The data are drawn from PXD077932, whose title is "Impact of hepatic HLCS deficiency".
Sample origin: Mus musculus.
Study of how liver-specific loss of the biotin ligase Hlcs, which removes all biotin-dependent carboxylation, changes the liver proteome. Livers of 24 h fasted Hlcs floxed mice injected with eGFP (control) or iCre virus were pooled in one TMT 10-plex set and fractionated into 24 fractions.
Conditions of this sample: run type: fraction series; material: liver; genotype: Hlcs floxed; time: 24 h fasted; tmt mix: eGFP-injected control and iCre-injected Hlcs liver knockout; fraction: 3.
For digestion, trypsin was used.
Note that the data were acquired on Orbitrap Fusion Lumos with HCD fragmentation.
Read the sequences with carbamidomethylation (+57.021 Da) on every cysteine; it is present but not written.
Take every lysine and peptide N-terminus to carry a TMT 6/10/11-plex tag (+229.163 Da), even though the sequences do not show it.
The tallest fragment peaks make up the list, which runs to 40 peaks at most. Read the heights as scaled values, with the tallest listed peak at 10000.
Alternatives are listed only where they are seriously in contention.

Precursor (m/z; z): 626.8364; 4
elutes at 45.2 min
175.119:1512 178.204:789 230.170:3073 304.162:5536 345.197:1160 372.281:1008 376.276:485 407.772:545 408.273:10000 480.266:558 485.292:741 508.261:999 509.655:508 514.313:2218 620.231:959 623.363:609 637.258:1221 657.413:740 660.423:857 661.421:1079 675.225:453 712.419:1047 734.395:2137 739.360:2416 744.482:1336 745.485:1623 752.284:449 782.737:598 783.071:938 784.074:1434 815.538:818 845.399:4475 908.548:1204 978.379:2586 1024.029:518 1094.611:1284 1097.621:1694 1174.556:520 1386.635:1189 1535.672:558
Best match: IKDPDAAKPEDW(diox)DER, probability 90%
Molecular formula: C101[13C]12H177N24[15N]3O36; Theoretical neutral mass: 2503.3163 Da; Bond coverage: 7 of 14; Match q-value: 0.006; Neutral mass: 2503.316 Da; Residues whose order the peaks leave open: I1-D3, P4-D5, A6-K8, P9-E10, W12-D13
Assignments: 175.119 is y(1), 230.170 is tag ion, 304.162 is y(2), 408.273 is b(3)++, 509.655 is b(8)+++, 514.313 is b(5)++, 620.231 is y(4)-NH3, 623.363 is b(11)+++, 637.258 is y(4), 675.225 is internal-PEDW(diox)D, 712.419 is internal-PDAAK, 734.395 is b(13)+++, 739.360 is y(10)++, 752.284 is y(5), 815.538 is b(3), 845.399 is y(12)++, 978.379 is y(7)